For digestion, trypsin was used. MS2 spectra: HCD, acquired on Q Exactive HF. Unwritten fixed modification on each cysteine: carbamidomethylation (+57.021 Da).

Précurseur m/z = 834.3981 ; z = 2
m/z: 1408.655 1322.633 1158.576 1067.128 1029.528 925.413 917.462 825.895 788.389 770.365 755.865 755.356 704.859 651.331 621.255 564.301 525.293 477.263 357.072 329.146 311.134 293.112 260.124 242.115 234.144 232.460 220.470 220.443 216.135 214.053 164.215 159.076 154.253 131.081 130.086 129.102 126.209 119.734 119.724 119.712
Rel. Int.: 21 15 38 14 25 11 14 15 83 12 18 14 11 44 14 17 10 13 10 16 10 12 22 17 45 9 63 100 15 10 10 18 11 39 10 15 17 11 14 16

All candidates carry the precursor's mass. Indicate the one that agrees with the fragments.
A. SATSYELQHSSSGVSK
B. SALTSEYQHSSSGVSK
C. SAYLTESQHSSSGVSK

Result: A, SATSYELQHSSSGVSK.

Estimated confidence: confident
Peak labels: 788.389 (y8); 234.144 (y2); 651.331 (y7); 131.081 (a2); 1158.576 (y11); 1029.528 (y10); 260.124 (b3); 1408.655 (y13); 159.076 (b2); 242.115 (b3-H2O); 564.301 (y6); 329.146 (b4-H2O); 216.135 (y2-H2O); 129.102 (y1-H2O); 621.255 (b6-H2O); 755.356 (y14++); 477.263 (y5); 293.112 (int YE); 130.086 (y1-NH3)